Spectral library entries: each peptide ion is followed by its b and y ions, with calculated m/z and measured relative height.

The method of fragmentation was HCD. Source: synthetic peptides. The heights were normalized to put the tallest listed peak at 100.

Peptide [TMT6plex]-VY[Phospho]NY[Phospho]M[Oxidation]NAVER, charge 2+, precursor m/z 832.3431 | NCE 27
175.119 (100) <y1>
304.162 (47) <y2>
329.239 (74) <b1>
403.230 (30) <y3>
474.267 (27) <y4>
572.268 (24) <b2>
588.310 (15) <y5>
686.311 (15) <b3>
929.341 (6) <b4>
1076.376 (10) <b5>
1092.418 (14) <y8>
1261.456 (15) <b7>
1335.448 (26) <y9>
1360.525 (14) <b8>
1489.567 (33) <b9>

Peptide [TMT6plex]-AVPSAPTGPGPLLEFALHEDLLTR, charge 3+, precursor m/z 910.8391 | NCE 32
175.119 (6) <y1>
276.167 (4) <y2>
301.207 (13) <b1>
389.251 (4) <y3>
400.276 (53) <b2>
442.235 (15) <y7++>
498.777 (6) <y8++>
502.335 (20) <y4>
534.296 (6) <y9++>
584.361 (10) <b4>
607.830 (12) <y10++>
617.362 (11) <y5>
655.398 (82) <b5>
672.351 (6) <y11++>
728.893 (9) <y12++>
746.404 (19) <y6>
752.450 (2) <b6>
833.962 (25) <y14++>
853.498 (29) <b7>
862.473 (9) <y15++>
883.463 (43) <y7>
910.520 (100) <b8>
910.999 (19) <y16++>
939.510 (20) <y17++>
990.033 (1) <y18++>
993.057 (4) <b18++>
996.547 (27) <y8>
1038.560 (21) <y19++>
1057.578 (4) <b19++>
1064.594 (30) <b10>
1067.584 (27) <y9>
1074.078 (5) <y20++>
1115.091 (9) <b20++>
1117.594 (3) <y21++>
1166.121 (21) <y22++>
1171.633 (3) <b21++>
1214.653 (32) <y10>
1215.655 (14) <y23++>
1228.175 (3) <b22++>
1274.731 (5) <b12>
1278.699 (2) <b23++>
1343.695 (36) <y11>
1387.815 (3) <b13>
1456.779 (19) <y12>
1516.857 (3) <b14>
1569.864 (3) <y13>
1663.926 (1) <b15>
1666.916 (9) <y14>
1723.938 (5) <y15>
1820.990 (3) <y16>
1848.047 (2) <b17>

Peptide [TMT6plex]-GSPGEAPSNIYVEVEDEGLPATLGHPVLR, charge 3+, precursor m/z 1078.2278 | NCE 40
175.119 (12) <y1>
287.192 (4) <b1>
288.203 (3) <y2>
374.224 (13) <b2>
484.324 (26) <y4>
528.298 (4) <b4>
530.817 (2) <y10++>
621.383 (7) <y5>
657.341 (54) <b5>
678.405 (13) <y6>
728.378 (100) <b6>
791.489 (8) <y7>
825.430 (2) <b7>
892.536 (7) <y8>
912.462 (9) <b8>
963.573 (5) <y9>
1026.505 (50) <b9>
1060.626 (61) <y10>
1139.589 (22) <b10>
1173.710 (3) <y11>
1230.732 (15) <y12>
1302.653 (11) <b11>
1359.774 (11) <y13>
1401.721 (4) <b12>
1474.801 (8) <y14>
1530.764 (4) <b13>
1603.844 (7) <y15>
1702.912 (3) <y16>
1831.955 (4) <y17>

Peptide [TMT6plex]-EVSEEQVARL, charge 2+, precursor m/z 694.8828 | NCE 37
288.203 (10) <y2>
359.213 (100) <b1>
458.281 (43) <b2>
545.313 (24) <b3>
586.367 (33) <y5>
629.335 (43) <b9++>
674.356 (57) <b4>
715.410 (24) <y6>
803.398 (38) <b5>
844.452 (5) <y7>
931.484 (62) <y8>
1030.553 (43) <y9>
1101.562 (10) <b8>

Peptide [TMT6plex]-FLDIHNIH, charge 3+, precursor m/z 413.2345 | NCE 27
156.077 (30) <y1>
260.635 (50) <y4++>
269.161 (5) <y2>
317.177 (59) <y5++>
374.690 (1) <y6++>
377.239 (10) <b1>
383.204 (18) <y3>
428.250 (14) <b5++>
431.233 (1) <y7++>
485.271 (22) <b6++>
490.323 (11) <b2>
520.263 (21) <y4>
541.813 (4) <b7++>
605.350 (100) <b3>
633.347 (1) <y5>
718.434 (14) <b4>
748.374 (1) <y6>

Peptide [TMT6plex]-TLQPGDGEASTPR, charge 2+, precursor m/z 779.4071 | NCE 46
175.119 (27) <y1>
272.172 (39) <y2>
331.218 (100) <b1>
373.219 (5) <y3>
444.302 (59) <b2>
460.251 (6) <y4>
531.289 (26) <y5>
572.361 (65) <b3>
660.331 (1) <y6>
717.353 (51) <y7>
726.435 (3) <b5>
832.380 (3) <y8>
841.462 (8) <b6>
889.401 (4) <y9>
898.483 (6) <b7>
986.454 (15) <y10>
1027.526 (4) <b8>
1227.596 (2) <y12>

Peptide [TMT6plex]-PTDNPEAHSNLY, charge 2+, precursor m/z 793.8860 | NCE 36
182.081 (2) <y1>
295.165 (3) <y2>
428.271 (4) <b2>
543.298 (62) <b3>
546.270 (18) <b8++>
589.786 (18) <b9++>
633.299 (10) <y5>
646.807 (15) <b10++>
657.341 (82) <b4>
703.349 (3) <b11++>
704.336 (4) <y6>
754.393 (6) <b5>
883.436 (80) <b6>
930.432 (2) <y8>
954.473 (100) <b7>
1091.532 (3) <b8>

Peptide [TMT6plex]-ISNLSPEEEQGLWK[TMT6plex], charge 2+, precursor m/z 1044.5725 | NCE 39
343.254 (72) <b1>
376.276 (95) <y1>
430.286 (41) <b2>
544.329 (100) <b3>
562.355 (90) <y2>
657.413 (80) <b4>
675.439 (19) <y3>
732.461 (47) <y4>
744.445 (96) <b5>
860.519 (23) <y5>
970.541 (10) <b7>
989.562 (17) <y6>
1099.583 (19) <b8>
1118.604 (15) <y7>
1228.626 (13) <b9>
1344.700 (62) <y9>
1356.684 (14) <b10>
1413.706 (24) <b11>
1431.732 (23) <y10>
1526.790 (11) <b12>

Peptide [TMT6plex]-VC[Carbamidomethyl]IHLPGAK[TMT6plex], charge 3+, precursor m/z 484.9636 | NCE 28
301.197 (45) <y4++>
357.739 (5) <y5++>
370.210 (100) <b4++>
376.276 (2) <y1>
426.752 (25) <b5++>
447.313 (2) <y2>
489.269 (2) <b2>
504.334 (7) <y3>
601.387 (44) <y4>
714.471 (1) <y5>
739.412 (7) <b4>
852.496 (5) <b5>

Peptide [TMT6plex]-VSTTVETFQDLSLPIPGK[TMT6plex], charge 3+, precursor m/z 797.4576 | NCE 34
265.679 (13) <y3++>
329.239 (2) <b1>
376.276 (9) <y1>
433.297 (7) <y2>
517.318 (2) <b3>
530.350 (100) <y3>
618.366 (7) <b4>
643.434 (4) <y4>
717.434 (16) <b5>
740.487 (57) <y5>
846.477 (22) <b6>
853.571 (2) <y6>
940.603 (5) <y7>
947.525 (19) <b7>
1094.593 (6) <b8>
1222.652 (2) <b9>
1337.679 (4) <b10>

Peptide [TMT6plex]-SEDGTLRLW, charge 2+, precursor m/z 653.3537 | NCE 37
205.097 (10) <y1>
317.202 (8) <b1>
318.181 (5) <y2>
446.245 (12) <b2>
474.282 (3) <y3>
494.767 (29) <b7++>
551.309 (6) <b8++>
561.272 (67) <b3>
587.366 (3) <y4>
618.293 (9) <b4>
688.414 (2) <y5>
719.341 (25) <b5>
745.436 (100) <y6>
832.425 (12) <b6>
860.462 (15) <y7>
989.505 (5) <y8>

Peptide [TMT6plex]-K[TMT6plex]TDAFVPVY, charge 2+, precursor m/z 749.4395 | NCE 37
182.081 (3) <y1>
281.150 (8) <y2>
378.202 (15) <y3>
437.774 (40) <b4++>
511.308 (100) <b5++>
560.842 (48) <b6++>
609.368 (6) <b7++>
658.903 (2) <b8++>
688.476 (2) <b2>
803.503 (26) <b3>
874.540 (24) <b4>
1021.608 (52) <b5>
1120.677 (22) <b6>

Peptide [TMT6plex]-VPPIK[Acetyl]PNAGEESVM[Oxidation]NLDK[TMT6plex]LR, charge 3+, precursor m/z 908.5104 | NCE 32
175.119 (7) <y1>
288.203 (1) <y2>
323.234 (22) <y3++>
329.239 (100) <b1>
380.748 (1) <y4++>
403.771 (2) <b5++>
426.291 (3) <b2>
494.311 (1) <y6++>
544.837 (2) <b8++>
636.428 (5) <b4>
645.461 (7) <y3>
660.879 (2) <y9++>
725.400 (2) <y10++>
760.488 (2) <y4>
806.534 (12) <b5>
818.432 (1) <y12++>
959.499 (6) <y15++>
987.615 (1) <y6>
1149.620 (2) <y18++>
1198.146 (10) <y19++>

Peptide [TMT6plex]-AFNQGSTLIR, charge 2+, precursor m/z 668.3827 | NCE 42
175.119 (100) <y1>
288.203 (10) <y2>
301.207 (53) <b1>
401.287 (8) <y3>
448.276 (27) <b2>
502.335 (4) <y4>
562.319 (24) <b3>
589.367 (3) <y5>
646.388 (10) <y6>
690.377 (11) <b4>
747.399 (13) <b5>
774.447 (5) <y7>
834.431 (12) <b6>
888.490 (7) <y8>
935.478 (12) <b7>
1035.558 (8) <y9>
1048.562 (3) <b8>